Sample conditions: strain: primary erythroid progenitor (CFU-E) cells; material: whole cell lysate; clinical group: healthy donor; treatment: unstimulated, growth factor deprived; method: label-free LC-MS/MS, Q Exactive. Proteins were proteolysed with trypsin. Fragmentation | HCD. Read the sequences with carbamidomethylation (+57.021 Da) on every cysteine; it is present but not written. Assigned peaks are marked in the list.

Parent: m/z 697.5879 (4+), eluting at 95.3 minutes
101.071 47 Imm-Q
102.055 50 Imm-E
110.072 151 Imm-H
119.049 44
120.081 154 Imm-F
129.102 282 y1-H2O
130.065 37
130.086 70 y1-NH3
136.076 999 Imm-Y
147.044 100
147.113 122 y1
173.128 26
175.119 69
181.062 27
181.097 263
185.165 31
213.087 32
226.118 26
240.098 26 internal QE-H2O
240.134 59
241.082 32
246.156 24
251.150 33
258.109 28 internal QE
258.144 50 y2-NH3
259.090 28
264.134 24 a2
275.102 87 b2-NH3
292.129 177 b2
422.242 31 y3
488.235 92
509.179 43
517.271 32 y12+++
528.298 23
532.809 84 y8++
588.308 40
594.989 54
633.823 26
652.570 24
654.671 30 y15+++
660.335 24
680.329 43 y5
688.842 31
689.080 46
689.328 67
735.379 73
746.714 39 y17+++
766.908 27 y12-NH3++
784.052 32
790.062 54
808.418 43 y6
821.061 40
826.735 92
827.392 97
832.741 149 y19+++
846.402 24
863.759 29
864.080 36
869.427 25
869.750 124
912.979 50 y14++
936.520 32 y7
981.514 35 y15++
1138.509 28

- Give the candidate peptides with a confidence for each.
  1. YQEEFEHFQQELDKKKEEFQK - near certain, 99%

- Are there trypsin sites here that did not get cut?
  n = 3; after K14, K15 and K16.